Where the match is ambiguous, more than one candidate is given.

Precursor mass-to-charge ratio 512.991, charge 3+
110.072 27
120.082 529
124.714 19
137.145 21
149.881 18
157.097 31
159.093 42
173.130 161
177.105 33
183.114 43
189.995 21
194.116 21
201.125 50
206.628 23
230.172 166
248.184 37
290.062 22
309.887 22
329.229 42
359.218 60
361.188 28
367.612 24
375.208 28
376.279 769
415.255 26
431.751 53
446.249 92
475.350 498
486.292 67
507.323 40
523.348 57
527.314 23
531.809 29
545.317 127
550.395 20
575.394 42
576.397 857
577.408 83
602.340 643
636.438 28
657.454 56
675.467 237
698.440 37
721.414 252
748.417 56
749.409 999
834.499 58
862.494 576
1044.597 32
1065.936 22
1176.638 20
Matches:
1. [TMT6plex]-ESVGFLVTVK[TMT6plex] 0.99
Modified residues: a TMT 6/10/11-plex tag on the N-terminus and a TMT 6/10/11-plex tag on K10
Elemental formula: C66[13C]8H123N13[15N]2O19
Calculated mass: 1535.9329 Da
Matched intensity: 86%
Bonds covered: 9 of 9
Observed mass: 1535.951 Da
Assigned peaks: 376.279 y1; 475.350 y2; 576.397 y3; 675.467 y4; 359.218 b1; 446.249 b2; 545.317 b3; 602.340 b4; 749.409 b5; 862.494 b6; 657.454 y4-H2O; 329.229 y4-H2O^2; 1044.597 b8-H2O; 721.414 a5; 834.499 a6; 157.097 internal VG; 173.130 internal VT-CO; 183.114 internal VT-H2O; 201.125 internal VT; 120.082 immonium F; 230.172 intact tag

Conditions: enzyme=trypsin. Fragmentation: HCD.